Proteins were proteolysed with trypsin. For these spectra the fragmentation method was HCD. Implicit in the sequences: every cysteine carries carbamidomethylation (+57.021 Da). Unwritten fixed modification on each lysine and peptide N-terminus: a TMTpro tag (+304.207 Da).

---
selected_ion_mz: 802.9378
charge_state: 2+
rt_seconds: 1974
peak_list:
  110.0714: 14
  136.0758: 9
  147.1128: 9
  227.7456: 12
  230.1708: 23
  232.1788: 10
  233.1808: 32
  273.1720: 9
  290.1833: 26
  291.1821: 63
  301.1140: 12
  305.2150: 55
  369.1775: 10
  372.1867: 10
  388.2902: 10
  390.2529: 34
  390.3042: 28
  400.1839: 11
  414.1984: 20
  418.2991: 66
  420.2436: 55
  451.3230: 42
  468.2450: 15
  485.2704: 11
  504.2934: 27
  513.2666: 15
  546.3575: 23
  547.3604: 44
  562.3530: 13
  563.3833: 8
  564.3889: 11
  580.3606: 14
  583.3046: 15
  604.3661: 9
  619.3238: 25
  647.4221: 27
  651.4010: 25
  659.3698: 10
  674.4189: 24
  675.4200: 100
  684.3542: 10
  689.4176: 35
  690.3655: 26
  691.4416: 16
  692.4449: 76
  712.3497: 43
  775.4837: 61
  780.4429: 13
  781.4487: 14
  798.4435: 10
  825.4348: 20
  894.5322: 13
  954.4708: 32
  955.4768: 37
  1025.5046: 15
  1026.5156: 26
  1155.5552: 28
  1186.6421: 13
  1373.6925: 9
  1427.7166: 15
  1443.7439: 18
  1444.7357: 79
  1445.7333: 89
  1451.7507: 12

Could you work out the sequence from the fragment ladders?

A neutral mass of 1603.861 Da follows from the precursor at m/z 802.9378 with charge 2+.

With water plus a proton (19.018) as the starting point, the y ladder from the C-terminus reads:
y1 451.3230: +432.3052 = K(+304.21)
y2 580.3606: +129.0376 = E
y3 651.4010: +71.0404 = A
y4 780.4429: +129.0419 = E
From the final y ion to the whole peptide (MH+): 824.43 = an unresolved gap

In the b series, reading runs from the N-terminus and begins at a proton (1.007):
b1 420.2436: +419.2363 = D with the terminal +304.21
b2 583.3046: +163.0610 = Y
b3 712.3497: +129.0451 = E
b4 825.4348: +113.0851 = L/I
b5 954.4708: +129.0360 = E
b6 1025.5046: +71.0338 = A
(MH+ - H2O) less the final b ion: 561.35 = a gap (could be E + K(+304.21), in either order)

The matched peptide reads DYELEAEK and has a calculated mass of 1603.859 Da. The mass differences alone cannot distinguish L from I.

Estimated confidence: near certain, 99%
What each peak is:
m/z 136.0758: immonium Y
m/z 305.2150: intact tag
m/z 420.2436: b1
m/z 451.3230: y1
m/z 562.3530: y2-H2O
m/z 580.3606: y2
m/z 583.3046: b2
m/z 651.4010: y3
m/z 684.3542: a3
m/z 712.3497: b3
m/z 780.4429: y4
m/z 825.4348: b4
m/z 954.4708: b5
m/z 955.4768: b5 M+1
m/z 1025.5046: b6